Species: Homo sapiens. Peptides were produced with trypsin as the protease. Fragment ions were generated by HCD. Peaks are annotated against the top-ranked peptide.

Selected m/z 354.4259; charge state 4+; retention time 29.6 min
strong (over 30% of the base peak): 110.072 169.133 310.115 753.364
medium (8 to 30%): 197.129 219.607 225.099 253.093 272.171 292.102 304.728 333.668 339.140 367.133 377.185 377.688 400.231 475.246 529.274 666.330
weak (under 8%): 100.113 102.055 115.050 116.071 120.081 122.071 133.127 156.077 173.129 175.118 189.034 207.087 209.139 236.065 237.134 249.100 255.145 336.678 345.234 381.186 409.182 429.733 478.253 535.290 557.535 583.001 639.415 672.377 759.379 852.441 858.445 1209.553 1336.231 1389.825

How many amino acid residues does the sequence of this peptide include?
The peptide is 13 residues long.

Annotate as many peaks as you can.
y1 +R 175.118 | y2 +P 272.171 | y3 +Q 400.231 | y4 +E 529.274 | y5 +H 666.330 | y5^2+ 333.668 | y6 +S 753.364 | y6^2+ 377.185 | y7 +V 852.441 | y8^2+ +P 475.246 | b2 +GG 115.050 | b4 +DH 367.133 | y2-17 255.145 | a4 339.140 | int. VP-28 169.133 | int. VP 197.129 | int. SH-18 207.087 | int. HV-28 209.139 | int. SH 225.099 | int. HV 237.134 | int. DH 253.093 | int. GDH 310.115 | int. GDHV 409.182 | immonium E 102.055 | immonium H 110.072

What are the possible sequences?
GGDHVPVSHEQPR
Probability: 0.99
Next best: none close

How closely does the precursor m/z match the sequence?
m/z calculated: 354.4260. Resulting error: -0.3 ppm.